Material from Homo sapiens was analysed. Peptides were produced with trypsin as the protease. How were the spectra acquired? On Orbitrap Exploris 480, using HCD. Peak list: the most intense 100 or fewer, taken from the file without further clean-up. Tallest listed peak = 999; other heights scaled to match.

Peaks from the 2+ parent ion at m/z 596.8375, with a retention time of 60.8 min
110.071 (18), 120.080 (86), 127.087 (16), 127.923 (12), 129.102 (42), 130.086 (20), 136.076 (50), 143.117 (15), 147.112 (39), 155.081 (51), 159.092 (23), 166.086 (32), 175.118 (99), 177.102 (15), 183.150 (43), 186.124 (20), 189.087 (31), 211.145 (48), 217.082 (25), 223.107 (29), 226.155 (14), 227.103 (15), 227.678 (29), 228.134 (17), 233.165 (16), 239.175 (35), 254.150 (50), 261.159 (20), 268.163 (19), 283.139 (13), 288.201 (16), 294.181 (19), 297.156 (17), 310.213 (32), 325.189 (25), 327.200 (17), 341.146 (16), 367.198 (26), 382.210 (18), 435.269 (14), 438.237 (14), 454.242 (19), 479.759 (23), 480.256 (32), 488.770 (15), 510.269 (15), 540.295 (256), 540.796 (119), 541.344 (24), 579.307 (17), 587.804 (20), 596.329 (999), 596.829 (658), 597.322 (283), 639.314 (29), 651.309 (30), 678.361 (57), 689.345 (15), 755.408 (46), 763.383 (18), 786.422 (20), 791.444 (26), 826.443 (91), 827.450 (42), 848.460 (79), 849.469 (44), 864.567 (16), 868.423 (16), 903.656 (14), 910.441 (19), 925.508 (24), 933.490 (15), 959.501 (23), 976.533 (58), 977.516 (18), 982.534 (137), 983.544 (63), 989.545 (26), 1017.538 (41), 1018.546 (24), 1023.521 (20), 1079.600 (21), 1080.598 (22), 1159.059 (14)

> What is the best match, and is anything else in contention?
  LPGVAGQYLFK (very high)

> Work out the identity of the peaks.
120.080: imm(F), 129.102: y1-H2O+, 130.086: y1-NH3+, 136.076: imm(Y), 147.112: y1+, 183.150: a2+, 211.145: b2+, 228.134: int GVA, 254.150: int PGV, 268.163: b3+, 294.181: y2+, 325.189: int PGVA, 382.210: int PGVAG, 510.269: int PGVAGQ, 540.295: y10++, 540.796: y10++ 13C, 755.408: y6+, 786.422: b8+, 826.443: y7+, 827.450: y7+ 13C, 925.508: y8+, 982.534: y9+, 983.544: y9+ 13C, 1079.600: y10+, 1080.598: y10+ 13C

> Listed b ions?
b2, b3 and b8.

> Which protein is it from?
RNA N(6)-adenosine-methyltransferase METTL16 (METTL16, Q86W50), residues 507 to 517.

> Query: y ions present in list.
y1, y2, y6, y7, y8, y9 and y10.

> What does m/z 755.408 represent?
It is y6+ at m/z 755.408: the last 6 residues (GQYLFK), charge 1+.